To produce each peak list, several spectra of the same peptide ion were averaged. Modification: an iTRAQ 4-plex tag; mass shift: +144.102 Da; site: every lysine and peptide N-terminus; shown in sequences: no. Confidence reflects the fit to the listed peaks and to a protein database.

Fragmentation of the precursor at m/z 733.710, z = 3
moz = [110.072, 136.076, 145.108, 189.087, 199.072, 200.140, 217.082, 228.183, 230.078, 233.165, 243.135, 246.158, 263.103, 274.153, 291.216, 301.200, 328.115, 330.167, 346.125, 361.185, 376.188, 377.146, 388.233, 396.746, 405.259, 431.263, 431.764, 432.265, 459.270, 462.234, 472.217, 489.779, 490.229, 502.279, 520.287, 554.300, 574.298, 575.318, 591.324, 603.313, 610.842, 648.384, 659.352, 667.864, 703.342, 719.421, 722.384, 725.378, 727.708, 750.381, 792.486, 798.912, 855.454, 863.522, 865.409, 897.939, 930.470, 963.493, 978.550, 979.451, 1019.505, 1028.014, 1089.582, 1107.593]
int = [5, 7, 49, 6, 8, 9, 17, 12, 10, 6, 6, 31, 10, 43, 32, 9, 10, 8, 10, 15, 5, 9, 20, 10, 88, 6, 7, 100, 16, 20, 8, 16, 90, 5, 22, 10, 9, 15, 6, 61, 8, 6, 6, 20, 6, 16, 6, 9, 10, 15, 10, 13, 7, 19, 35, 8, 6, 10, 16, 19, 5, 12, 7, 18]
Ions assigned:
* 291.216 = y1
* 405.259 = y2
* 520.287 = y3
* 792.486 = y4
* 396.746 = y4 2+
* 863.522 = y5
* 432.265 = y5 2+
* 978.550 = y6
* 489.779 = y6 2+
* 1107.593 = y7
* 554.300 = y7 2+
* 610.842 = y8 2+
* 667.864 = y9 2+
* 725.378 = y10 2+
* 798.912 = y11 2+
* 855.454 = y12 2+
* 963.493 = y14 2+
* 274.153 = b1
* 361.185 = b2
* 490.229 = b3
* 603.313 = b4
* 750.381 = b5
* 865.409 = b6
* 979.451 = b7
* 897.939 = b13 2+
* 388.233 = y2-NH3
* 502.279 = y3-H2O
* 1089.582 = y7-H2O
* 659.352 = y9-NH3 2+
* 472.217 = b3-H2O
* 246.158 = a1
* 462.234 = a3
* 575.318 = a4
* 722.384 = a5
* 727.708 = precursor-H2O 3+
* 189.087 = int. SE-CO
* 199.072 = int. SE-H2O
* 217.082 = int. SE
* 230.078 = int. DN
* 243.135 = int. EL
* 263.103 = int. FD
* 330.167 = int. SEL
* 376.188 = int. LFD
* 377.146 = int. FDN
* 459.270 = int. DAK
* 574.298 = int. DAKD
* 145.108 = tag ion
Best candidate: ESELFDNIEDAKDNK
Chance of being right: 0.99
Alternatives: none in contention
Molecular formula: C86[13C]9H151N22[15N]3O34
Matched intensity: 87%
Bond coverage: 14 of 14

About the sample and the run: The origin of the sample is Plasmodium falciparum. Spectra were acquired by HCD fragmentation.